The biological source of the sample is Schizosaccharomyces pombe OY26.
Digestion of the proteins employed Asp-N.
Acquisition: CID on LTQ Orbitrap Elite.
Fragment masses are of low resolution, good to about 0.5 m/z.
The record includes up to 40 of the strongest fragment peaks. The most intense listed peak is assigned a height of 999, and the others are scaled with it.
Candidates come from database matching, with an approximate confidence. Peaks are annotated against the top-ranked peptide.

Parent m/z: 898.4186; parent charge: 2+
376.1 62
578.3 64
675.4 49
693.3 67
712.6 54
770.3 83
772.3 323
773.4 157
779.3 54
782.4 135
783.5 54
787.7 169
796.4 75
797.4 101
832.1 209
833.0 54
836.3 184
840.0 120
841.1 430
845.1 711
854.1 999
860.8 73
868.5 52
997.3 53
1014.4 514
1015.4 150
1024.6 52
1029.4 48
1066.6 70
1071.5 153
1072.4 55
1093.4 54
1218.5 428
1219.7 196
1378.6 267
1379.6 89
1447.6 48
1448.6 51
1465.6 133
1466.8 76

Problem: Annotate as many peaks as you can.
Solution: {"578.3": "y(5)+", "782.4": "y(7)+ +GF", "1024.6": "y(9)+ +IE", "712.6": "y(12)++ +RNE", "841.1": "y(14)++ +QE", "772.3": "b(6)+", "1014.4": "b(8)+ +IE", "1071.5": "b(9)+ +G", "1218.5": "b(10)+ +F", "1378.6": "b(11)+ +C(cam)", "1465.6": "b(12)+ +S", "797.4": "b(13)++ +K", "854.1": "b(14)++ +L", "832.1": "y(14)-H2O++", "868.5": "b(7)-NH3+", "997.3": "b(8)-NH3+", "1447.6": "b(12)-H2O+", "1448.6": "b(12)-NH3+", "845.1": "b(14)-H2O++", "773.4": "b(6)+ M+1", "783.5": "y(7)+ M+1", "1015.4": "b(8)+ M+1", "1072.4": "b(9)+ M+1", "1379.6": "b(11)+ M+1"}

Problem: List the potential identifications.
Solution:
#1 DQERNEIEGFC(cam)SKLA (99%)

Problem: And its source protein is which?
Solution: Putative proline--tRNA ligase C19C7.06 (prs1, O60155), residues 514 to 528.

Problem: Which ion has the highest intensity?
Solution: The peak at m/z 854.1 is assigned to b(14)++, which represents the first 14 residues (DQERNEIEGFCSKL), charge 2+.